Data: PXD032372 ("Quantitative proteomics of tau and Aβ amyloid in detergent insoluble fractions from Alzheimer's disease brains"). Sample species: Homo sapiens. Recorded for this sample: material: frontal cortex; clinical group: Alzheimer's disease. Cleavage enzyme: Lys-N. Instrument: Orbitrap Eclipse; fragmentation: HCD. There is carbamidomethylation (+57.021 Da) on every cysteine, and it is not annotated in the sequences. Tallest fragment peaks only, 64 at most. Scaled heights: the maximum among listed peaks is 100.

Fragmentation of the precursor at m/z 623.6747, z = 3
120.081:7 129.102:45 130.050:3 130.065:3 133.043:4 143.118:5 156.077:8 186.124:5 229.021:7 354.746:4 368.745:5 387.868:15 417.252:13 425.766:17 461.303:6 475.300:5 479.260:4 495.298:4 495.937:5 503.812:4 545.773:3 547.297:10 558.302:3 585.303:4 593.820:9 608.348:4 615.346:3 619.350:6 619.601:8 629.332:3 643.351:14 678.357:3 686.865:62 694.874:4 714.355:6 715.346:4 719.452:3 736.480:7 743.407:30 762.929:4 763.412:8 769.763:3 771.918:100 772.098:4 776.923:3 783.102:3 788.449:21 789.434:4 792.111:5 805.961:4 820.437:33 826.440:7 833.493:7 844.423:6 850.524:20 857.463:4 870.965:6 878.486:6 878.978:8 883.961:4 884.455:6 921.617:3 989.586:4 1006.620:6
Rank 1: KTPGPGAQSALRALARSGM
Match confidence: good
Calculated monoisotopic mass: 1868.0050 Da
Mass error: -1.5 ppm
Share of listed intensity explained: 34%
Backbone bonds with an ion: 6 of 18
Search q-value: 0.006
Peaks accounted for: y_9-NH3++ = 479.260, y_17+++ = 547.297, y_11-NH3++ = 558.302, y_14++ = 694.874, y_15++ = 743.407, y_16-NH3++ = 763.412, y_16++ = 771.918, b_16++ = 788.449, y_17++ = 820.437, y_18++ = 870.965